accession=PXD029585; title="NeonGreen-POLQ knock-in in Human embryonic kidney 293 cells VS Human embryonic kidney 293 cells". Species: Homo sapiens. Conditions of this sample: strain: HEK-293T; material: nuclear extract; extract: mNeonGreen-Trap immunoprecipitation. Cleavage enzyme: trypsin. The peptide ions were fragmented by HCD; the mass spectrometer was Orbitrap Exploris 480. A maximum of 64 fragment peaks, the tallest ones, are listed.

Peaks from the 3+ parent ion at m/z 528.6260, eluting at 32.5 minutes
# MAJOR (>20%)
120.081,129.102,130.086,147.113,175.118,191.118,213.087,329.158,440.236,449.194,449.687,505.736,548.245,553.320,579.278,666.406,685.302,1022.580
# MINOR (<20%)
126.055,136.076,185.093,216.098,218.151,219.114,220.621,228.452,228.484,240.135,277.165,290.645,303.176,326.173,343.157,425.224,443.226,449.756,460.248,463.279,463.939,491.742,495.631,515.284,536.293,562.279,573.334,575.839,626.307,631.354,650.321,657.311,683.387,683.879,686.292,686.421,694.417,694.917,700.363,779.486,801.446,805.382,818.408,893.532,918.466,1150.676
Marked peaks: 175.118: y1 +R; 303.176: y2 +Q; 440.236: y3 +H; 220.621: y3²⁺; 553.320: y4 +I; 277.165: y4²⁺; 666.406: y5 +I; 779.486: y6 +L; 893.532: y7 +N; 1022.580: y8 +E; 1150.676: y9 +K; 575.839: y9²⁺; 683.387: y11²⁺ +SQ; 219.114: b2 +AF; 805.382: b7; 918.466: b8 +L; 536.293: y4-NH3; 631.354: y10-NH3²⁺; 191.118: a2; 216.098: int SQ; 120.081: immonium F
Likeliest peptide: AFSQKENLIIHQR
Est. probability: 0.99
Chemical formula: C70H114N22O20; Monoisotopic mass: 1582.8580 Da; Protein: Zinc finger protein 260 (ZNF260, Q3ZCT1); Observed mass: 1582.856 Da
Probably co-isolated: FREDHPDLIQNAK, 3+, precursor 528.27. Ions: 147.113: y1; 218.151: y2; 548.245: b4; 573.334: y5; 685.302: b5; 686.421: y6; 801.446: y7